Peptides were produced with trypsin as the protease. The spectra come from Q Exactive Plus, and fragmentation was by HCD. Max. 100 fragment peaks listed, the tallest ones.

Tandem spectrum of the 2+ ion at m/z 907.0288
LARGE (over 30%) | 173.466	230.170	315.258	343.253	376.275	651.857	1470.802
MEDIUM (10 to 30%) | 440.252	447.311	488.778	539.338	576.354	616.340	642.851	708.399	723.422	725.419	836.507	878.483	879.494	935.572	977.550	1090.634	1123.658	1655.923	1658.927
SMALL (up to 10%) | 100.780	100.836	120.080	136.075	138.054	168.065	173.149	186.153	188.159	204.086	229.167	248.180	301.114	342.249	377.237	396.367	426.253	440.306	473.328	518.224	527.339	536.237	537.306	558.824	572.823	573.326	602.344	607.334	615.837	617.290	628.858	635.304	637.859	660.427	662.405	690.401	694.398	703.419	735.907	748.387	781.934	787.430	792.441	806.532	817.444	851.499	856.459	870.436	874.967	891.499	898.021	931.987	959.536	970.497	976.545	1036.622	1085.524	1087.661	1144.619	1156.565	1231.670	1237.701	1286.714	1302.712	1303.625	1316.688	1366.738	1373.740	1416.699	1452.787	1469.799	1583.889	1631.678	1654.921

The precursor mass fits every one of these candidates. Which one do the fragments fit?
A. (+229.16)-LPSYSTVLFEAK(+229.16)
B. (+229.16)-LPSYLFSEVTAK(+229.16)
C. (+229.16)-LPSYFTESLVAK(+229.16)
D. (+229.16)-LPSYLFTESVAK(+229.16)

Candidate A, (+229.16)-LPSYSTVLFEAK(+229.16). b and y ions matched in the spectrum: 21 for A, 12 for B, 12 for C and 12 for D.

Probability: 99%
Matched peaks: imm. F 120.080, imm. Y 136.075, cleaved tag 230.170, a1 315.258, b1 343.253, y1 376.275, b2 440.306, y2 447.311, b3 527.339, int. PSYST 536.237, y3 576.354, int. PSYSTV 635.304, a4 662.405, b4 690.401, y4 723.422, y11^2 735.907, y5 836.507, b6 878.483, prec-H2O^2 898.021, y6 935.572, b7-H2O 959.536, b7 977.550, y7 1036.622, b8 1090.634, y8 1123.658, b9 1237.701, y9 1286.714, b10 1366.738, y10 1373.740, y11-H2O 1452.787, y11 1470.802